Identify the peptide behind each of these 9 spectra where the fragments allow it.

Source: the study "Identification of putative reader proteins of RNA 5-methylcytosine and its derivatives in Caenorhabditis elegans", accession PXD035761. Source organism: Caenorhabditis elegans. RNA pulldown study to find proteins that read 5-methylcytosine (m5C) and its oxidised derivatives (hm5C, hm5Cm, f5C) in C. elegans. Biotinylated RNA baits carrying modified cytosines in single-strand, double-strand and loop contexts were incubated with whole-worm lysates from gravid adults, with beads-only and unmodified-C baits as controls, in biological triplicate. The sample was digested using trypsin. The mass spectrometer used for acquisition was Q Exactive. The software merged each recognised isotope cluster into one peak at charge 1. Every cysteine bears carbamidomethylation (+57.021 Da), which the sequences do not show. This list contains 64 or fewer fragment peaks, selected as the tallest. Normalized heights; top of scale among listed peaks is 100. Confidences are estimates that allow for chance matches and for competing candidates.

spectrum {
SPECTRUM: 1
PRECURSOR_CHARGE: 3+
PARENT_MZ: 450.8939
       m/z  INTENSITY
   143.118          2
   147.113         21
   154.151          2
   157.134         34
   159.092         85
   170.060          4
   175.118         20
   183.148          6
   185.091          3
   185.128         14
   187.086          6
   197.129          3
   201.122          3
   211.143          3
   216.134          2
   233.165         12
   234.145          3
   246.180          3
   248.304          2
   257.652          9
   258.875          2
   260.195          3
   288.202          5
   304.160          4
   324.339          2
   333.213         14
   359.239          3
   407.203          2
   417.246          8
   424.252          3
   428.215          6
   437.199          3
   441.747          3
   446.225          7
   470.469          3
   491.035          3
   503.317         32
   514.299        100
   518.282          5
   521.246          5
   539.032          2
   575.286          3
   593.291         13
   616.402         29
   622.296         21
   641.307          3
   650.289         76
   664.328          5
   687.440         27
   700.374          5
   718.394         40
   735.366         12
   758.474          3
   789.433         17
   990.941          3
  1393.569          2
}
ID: RSYNEWPLER with an M+1 precursor (99%)
Peaks accounted for: 175.12 (y1), 304.16 (y2), 417.25 (y3), 514.30 (y4), 257.65 (y4(2+)), 700.37 (y5), 407.20 (b3), 521.25 (b4), 650.29 (b5), 622.30 (a5), 183.15 (int. PL-28), 211.14 (int. PL), 159.09 (Imm-W)

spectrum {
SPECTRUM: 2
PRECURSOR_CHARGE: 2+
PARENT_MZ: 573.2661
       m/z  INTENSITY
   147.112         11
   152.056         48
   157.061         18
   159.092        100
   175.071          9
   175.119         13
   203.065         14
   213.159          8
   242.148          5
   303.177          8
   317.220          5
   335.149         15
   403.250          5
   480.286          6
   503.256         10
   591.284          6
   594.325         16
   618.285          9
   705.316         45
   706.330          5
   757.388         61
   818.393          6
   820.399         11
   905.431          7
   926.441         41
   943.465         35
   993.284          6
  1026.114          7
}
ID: SDWYNYGIK (99%)
Peaks accounted for: 147.11 (y1), 317.22 (y3), 480.29 (y4), 594.33 (y5), 757.39 (y6), 943.47 (y7), 203.07 (b2), 926.44 (y7-17), 175.07 (a2), 159.09 (Imm-W)

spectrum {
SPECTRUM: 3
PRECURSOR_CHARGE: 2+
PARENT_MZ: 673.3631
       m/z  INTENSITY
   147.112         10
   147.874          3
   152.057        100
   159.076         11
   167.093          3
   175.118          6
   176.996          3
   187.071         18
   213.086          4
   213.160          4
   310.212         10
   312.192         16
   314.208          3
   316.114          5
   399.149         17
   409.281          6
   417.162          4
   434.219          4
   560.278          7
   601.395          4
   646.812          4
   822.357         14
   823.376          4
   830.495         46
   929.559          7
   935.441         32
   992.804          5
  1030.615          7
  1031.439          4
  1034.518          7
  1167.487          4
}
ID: DAETVTQLQ(deam)VLK (90%)
Peaks accounted for: 147.11 (y1), 601.40 (y5), 830.50 (y7), 929.56 (y8), 1030.62 (y9), 187.07 (b2), 316.11 (b3), 417.16 (b4), 399.15 (b4-18), 159.08 (a2)

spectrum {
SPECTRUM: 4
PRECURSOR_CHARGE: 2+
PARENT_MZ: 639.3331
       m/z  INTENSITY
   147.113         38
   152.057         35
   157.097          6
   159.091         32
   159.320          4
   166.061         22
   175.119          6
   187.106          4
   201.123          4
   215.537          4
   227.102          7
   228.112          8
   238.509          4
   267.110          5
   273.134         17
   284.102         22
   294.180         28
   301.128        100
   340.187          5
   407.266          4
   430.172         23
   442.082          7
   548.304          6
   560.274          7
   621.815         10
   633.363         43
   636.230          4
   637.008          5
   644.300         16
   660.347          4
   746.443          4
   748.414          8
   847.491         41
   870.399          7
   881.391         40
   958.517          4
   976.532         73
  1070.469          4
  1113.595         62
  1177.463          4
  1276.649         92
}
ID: YHETLPEIFK with an M+1 precursor (99%)
Peaks accounted for: 147.11 (y1), 294.18 (y2), 407.27 (y3), 633.36 (y5), 746.44 (y6), 847.49 (y7), 976.53 (y8), 1113.60 (y9), 301.13 (b2), 430.17 (b3), 644.30 (b5), 870.40 (b7), 958.52 (y8-18), 273.13 (a2), 1276.65 (prec), 227.10 (int. PE), 267.11 (int. HE), 340.19 (int. LPE)

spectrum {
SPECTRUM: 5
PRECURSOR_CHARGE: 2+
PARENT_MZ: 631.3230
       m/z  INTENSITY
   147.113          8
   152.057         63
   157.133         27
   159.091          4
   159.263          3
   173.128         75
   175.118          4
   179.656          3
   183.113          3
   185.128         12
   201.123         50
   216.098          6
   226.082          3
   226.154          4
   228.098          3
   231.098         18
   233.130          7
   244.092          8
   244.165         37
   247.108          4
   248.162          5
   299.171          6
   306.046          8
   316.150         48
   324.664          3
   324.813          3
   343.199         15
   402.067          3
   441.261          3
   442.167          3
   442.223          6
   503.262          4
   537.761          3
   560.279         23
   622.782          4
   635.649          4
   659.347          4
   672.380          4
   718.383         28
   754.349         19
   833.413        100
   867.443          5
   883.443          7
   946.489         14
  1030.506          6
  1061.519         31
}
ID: SIDIN(deam)SLNTGAR (75%)
Peaks accounted for: 175.12 (y1), 718.38 (y7), 833.41 (y8), 946.49 (y9), 1061.52 (y10), 201.12 (b2), 316.15 (b3), 183.11 (b2-18), 173.13 (a2), 216.10 (int. NT)

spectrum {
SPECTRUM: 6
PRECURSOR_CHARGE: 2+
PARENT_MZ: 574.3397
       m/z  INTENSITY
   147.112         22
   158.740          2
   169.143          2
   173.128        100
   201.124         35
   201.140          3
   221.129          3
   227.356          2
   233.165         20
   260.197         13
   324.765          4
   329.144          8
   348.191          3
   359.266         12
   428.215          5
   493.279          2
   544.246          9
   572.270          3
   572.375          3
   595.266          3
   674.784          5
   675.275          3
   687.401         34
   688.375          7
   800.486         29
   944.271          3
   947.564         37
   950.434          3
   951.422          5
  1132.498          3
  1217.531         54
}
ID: SLFLDNVVLK (99%)
Peaks accounted for: 147.11 (y1), 260.20 (y2), 359.27 (y3), 572.38 (y5), 687.40 (y6), 800.49 (y7), 947.56 (y8), 201.12 (b2), 348.19 (b3), 173.13 (a2), 329.14 (int. DNV), 428.22 (int. DNVV)

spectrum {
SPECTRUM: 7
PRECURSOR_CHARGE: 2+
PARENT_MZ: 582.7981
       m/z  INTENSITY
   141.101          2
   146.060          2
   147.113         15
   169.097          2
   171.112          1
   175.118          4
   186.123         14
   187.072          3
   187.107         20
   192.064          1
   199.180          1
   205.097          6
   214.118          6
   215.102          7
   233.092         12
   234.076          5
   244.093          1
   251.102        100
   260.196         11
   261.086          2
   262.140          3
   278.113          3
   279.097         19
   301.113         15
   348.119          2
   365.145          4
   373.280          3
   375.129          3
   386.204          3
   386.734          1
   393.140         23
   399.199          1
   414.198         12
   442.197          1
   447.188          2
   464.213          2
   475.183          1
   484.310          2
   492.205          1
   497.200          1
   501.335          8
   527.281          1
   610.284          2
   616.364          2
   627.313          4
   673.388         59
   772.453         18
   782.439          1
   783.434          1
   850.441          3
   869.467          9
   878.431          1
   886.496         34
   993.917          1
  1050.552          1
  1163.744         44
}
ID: N(deam)YNVGDQIIK (95%)
Peaks accounted for: 147.11 (y1), 260.20 (y2), 373.28 (y3), 501.34 (y4), 616.36 (y5), 673.39 (y6), 772.45 (y7), 386.73 (y7(2+)), 886.50 (y8), 279.10 (b2), 393.14 (b3), 492.21 (b4), 484.31 (y4-17), 869.47 (y8-17), 261.09 (b2-18), 375.13 (b3-18), 475.18 (b4-17), 251.10 (a2), 365.15 (a3), 464.21 (a4), 186.12 (int. NV-28), 214.12 (int. NV), 244.09 (int. DQ), 278.11 (int. YN), 301.11 (int. GDQ), 414.20 (int. GDQI)

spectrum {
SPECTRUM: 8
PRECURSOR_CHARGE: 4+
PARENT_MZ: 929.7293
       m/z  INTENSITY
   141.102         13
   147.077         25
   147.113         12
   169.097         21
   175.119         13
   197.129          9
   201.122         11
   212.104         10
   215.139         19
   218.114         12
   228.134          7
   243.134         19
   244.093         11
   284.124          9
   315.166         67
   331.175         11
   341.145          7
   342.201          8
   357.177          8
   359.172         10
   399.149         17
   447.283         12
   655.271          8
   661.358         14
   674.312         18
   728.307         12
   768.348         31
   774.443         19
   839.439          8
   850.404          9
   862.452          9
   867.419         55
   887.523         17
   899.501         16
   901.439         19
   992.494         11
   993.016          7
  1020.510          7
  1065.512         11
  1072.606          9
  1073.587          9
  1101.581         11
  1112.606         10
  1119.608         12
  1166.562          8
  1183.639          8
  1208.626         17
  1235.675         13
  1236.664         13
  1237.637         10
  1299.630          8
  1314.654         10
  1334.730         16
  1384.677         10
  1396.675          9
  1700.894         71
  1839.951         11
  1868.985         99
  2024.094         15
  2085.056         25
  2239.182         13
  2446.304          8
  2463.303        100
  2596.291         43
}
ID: NPEDAQLVPGGFLSDINPDSLTVVYNALIDQSIAK with an M+2 precursor (85%)
Peaks accounted for: 147.11 (y1), 661.36 (y6), 331.18 (y6(2+)), 774.44 (y7), 887.52 (y8), 1072.61 (y10), 1235.68 (y11), 1334.73 (y12), 212.10 (b2), 341.15 (b3), 655.27 (b6), 768.35 (b7), 867.42 (b8), 201.12 (y2-17), 1236.66 (y23-17(2+)), 850.40 (b8-17), 342.20 (int. LID), 357.18 (int. IDQ), 359.17 (int. PGGF)

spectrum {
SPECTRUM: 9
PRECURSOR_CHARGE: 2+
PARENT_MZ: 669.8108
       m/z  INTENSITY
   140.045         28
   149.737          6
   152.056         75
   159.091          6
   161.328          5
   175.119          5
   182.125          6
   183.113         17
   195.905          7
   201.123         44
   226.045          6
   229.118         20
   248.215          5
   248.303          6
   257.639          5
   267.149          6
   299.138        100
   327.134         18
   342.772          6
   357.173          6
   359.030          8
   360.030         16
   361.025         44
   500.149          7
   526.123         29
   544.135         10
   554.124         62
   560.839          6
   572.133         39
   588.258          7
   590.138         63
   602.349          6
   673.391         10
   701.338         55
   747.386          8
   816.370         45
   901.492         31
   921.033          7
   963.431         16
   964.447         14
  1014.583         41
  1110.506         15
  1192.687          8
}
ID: EVFFDLN(-nh3)GQMR (50%); or EVFFDLNGQ(-nh3)MR (20%)
Peaks accounted for (top candidate): 175.12 (y1), 588.26 (y5), 701.34 (y6), 816.37 (y7), 963.43 (y8), 1110.51 (y9), 229.12 (b2), 201.12 (a2)